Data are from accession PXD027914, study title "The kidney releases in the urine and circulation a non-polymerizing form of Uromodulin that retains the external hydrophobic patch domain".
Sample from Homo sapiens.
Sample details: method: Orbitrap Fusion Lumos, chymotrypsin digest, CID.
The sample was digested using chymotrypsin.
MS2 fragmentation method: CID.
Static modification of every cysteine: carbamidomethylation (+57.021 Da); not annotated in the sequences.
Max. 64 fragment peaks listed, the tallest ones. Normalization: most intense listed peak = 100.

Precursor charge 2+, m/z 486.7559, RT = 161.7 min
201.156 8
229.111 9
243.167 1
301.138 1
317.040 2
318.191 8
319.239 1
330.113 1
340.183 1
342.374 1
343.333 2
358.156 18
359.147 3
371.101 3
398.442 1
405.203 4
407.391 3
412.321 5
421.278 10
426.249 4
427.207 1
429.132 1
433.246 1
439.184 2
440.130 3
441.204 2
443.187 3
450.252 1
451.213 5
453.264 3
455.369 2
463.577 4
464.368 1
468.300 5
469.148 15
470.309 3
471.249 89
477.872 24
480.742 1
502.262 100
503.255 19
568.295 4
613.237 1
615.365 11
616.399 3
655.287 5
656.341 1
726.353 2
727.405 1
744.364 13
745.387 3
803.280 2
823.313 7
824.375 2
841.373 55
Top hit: DLELPSWL
Probability correct: 99%
Modified residues: none; Chemical formula: C46H69N9O14; Theoretical neutral mass: 971.4964 Da; Mass error: +0.9 ppm; Explained intensity: 66%; Bond coverage: 6 of 7; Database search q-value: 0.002; Protein: Ganglioside GM2 activator (GM2A, P17900); Position in protein: 156-163; Specificity: one end was not made by the enzyme
Peaks accounted for:
ion	m/z
y4	502.262
b4	471.249
b7	841.373
b3	358.156
y6	744.364
y5	615.365
b2	229.111
y2	318.191
b5	568.295
y3	405.203
LELP internal	453.264
y6-H2O	726.353
ELP internal	340.183